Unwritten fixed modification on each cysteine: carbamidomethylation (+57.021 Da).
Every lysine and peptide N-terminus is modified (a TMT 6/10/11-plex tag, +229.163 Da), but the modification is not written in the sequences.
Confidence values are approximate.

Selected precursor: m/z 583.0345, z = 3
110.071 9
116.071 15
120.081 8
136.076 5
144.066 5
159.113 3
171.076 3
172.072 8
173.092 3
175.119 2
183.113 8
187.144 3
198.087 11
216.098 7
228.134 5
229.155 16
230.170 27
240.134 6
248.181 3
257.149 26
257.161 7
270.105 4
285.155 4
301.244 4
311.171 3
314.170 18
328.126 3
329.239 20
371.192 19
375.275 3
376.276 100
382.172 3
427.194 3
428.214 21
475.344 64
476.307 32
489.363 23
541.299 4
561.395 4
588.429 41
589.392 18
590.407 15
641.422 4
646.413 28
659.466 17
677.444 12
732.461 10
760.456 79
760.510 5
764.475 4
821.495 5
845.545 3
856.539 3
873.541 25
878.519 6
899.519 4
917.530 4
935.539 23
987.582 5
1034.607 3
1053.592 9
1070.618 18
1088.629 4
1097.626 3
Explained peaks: y1 (376.276) | y2 (475.344) | y3 (588.429) | y4 (659.466) | y5 (760.510) | b1 (329.239) | b2 (476.307) | b3 (589.392) | b4 (646.413) | b5 (760.456) | b6 (873.541) | b7 (987.582) | b8 (1088.629) | y6-H2O (856.539) | b8-H2O (1070.618) | a1 (301.244) | a3 (561.395) | a5 (732.461) | a6 (845.545) | internal-GN (172.072) | internal-TA (173.092) | internal-NT-H2O (198.087) | internal-NT (216.098) | internal-NL (228.134) | internal-IGN (285.155) | immonium F (120.081) | intact tag (230.170)
Top hit: VFIGNLNTAIVK
How sure: 50%
Lower-ranked matches: VFIGNLNTALVK, 50%

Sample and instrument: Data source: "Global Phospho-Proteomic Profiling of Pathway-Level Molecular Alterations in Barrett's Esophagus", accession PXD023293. The sample originates from Homo sapiens. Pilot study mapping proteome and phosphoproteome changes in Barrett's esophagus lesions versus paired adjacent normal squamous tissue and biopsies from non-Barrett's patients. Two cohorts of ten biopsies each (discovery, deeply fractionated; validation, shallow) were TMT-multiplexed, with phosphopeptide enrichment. The protease here was trypsin. Instrument: Q Exactive HF-X. The peak lists were processed by MaxQuant, which moves fragments of known charge to their 1+ m/z.